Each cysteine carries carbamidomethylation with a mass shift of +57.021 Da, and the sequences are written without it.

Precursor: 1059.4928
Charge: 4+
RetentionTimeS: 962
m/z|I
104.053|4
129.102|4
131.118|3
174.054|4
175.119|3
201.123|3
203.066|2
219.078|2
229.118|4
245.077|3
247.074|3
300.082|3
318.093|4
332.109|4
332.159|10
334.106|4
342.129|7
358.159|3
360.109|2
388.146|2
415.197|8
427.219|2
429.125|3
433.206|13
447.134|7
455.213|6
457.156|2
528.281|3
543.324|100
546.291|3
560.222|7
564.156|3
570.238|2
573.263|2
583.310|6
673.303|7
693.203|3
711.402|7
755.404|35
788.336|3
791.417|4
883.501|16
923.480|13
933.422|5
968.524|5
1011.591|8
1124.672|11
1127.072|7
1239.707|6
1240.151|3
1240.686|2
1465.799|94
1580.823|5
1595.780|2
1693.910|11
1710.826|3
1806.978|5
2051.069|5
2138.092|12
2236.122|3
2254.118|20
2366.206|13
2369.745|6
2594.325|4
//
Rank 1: LWTLSANDM[Oxidation]EDDSM[Oxidation]DLIDSDELLDPEDLKKPDPASLR (confidence 95%)
Monoisotopic mass: 4233.9457 Da
Mass error: -0.9 ppm
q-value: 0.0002
Precursor neutral mass: 4233.942 Da
Residues the ladder does not order: L1-M14, P25-E26, P31-D32, P33-L36
Annotated peaks: [(543.324, "y5+"), (1465.799, "y13+"), (755.404, "y7+"), (883.501, "y8+"), (2366.206, "y21+"), (2138.092, "y19+"), (1693.910, "y15+"), (1124.672, "y10+"), (1011.591, "y9+"), (711.402, "internal-PEDLKK"), (1127.072, "y20++"), (447.134, "internal-EDDS"), (342.129, "internal-DPE"), (455.213, "internal-LDPE"), (583.310, "internal-PEDLK"), (1239.707, "y11+"), (1580.823, "y14+"), (1806.978, "y16+"), (2051.069, "y18+"), (968.524, "y17++"), (318.093, "internal-DDS"), (2594.325, "y23+"), (332.109, "internal-SDE"), (229.118, "internal-DL"), (104.053, "imm. M"), (201.123, "internal-LS"), (2236.122, "y20-NH3+"), (175.119, "y1+"), (358.159, "internal-DEL"), (1240.151, "y22++"), (245.077, "internal-ED"), (300.082, "internal-DDS-H2O"), (203.066, "internal-DS"), (457.156, "internal-DPED"), (388.146, "internal-SAND")]

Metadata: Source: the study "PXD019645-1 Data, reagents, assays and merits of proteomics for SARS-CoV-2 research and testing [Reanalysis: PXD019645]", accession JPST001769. Enzymatic digestion was performed using trypsin. Instrument = Orbitrap Fusion Lumos.